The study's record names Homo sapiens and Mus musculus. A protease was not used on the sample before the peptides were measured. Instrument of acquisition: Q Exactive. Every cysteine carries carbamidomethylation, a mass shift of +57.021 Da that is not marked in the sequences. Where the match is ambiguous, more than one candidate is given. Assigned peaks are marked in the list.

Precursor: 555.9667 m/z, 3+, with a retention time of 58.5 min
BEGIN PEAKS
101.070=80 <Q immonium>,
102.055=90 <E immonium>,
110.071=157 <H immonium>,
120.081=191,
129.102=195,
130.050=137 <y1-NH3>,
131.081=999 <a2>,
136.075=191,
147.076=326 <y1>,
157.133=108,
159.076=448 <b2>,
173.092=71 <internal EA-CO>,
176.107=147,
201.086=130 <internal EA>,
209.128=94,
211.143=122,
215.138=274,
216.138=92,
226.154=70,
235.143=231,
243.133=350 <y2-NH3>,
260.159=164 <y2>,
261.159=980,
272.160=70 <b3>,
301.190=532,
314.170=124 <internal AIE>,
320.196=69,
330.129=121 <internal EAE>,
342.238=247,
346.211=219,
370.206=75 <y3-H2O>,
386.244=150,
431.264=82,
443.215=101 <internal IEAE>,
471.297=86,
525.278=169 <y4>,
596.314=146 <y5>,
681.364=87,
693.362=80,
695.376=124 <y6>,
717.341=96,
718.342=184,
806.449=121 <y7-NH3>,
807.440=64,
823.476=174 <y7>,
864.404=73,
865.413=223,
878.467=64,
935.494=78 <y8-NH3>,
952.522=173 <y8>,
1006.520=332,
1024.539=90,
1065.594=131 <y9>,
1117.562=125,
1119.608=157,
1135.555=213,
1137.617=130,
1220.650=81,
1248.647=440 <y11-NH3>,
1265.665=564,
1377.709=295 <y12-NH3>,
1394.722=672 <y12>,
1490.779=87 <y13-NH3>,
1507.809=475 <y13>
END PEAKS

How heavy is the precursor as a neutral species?
It comes to 1664.878 Da, via (m/z − 1.00728) × 3.

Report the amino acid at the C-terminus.
Glutamine, written Q.

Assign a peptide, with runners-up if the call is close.
SAIEAELEKVAHQLQ
Estimated confidence: 99%
Competing matches: none

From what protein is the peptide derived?
Chromogranin-A (CHGA, P10645, Homo sapiens), residues 438 to 452; the same sequence is also encoded elsewhere (other genes: 1).

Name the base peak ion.
The signal at m/z 131.081 is annotated a2: the first 2 residues (SA), charge 1+, minus CO.